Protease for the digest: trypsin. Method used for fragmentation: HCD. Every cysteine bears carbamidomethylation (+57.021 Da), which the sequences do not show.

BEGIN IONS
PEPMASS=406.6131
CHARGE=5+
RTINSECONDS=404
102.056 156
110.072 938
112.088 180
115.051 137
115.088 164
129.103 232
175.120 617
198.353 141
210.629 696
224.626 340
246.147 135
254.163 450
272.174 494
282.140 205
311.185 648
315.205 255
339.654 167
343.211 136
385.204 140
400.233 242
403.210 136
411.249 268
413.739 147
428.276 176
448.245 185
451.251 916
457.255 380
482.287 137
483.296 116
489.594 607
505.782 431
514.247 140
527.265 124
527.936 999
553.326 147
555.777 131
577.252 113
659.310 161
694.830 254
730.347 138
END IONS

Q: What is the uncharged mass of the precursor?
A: 2028.029 Da; that is (m/z − 1.00728) times 5.

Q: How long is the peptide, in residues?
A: It contains 20 residues.

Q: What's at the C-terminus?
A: Arginine, symbol R.

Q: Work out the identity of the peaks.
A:
175.120	y_1+
428.276	y_3+
413.739	y_9++
457.255	y_10++
505.782	y_11++
451.251	y_14+++
489.594	y_15+++
527.936	y_16+++
254.163	b_2+
311.185	b_3+
448.245	b_4+
224.626	b_4++
282.140	b_5++
339.654	b_6++
659.310	b_13++
694.830	b_14++
730.347	b_15++
411.249	y_3-NH3+
482.287	y_4-NH3+
553.326	y_5-NH3+
403.210	p-NH3^5
115.051	GG internal
110.072	imm(H)
112.088	imm(R-NH3)

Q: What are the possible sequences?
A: RPGHDDGQRPSGGAAAAPRR (prob. 99%)

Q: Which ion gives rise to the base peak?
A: The annotation at m/z 527.936 is y_16+++, which stands for the last 16 residues (DDGQRPSGGAAAAPRR), charge 3+.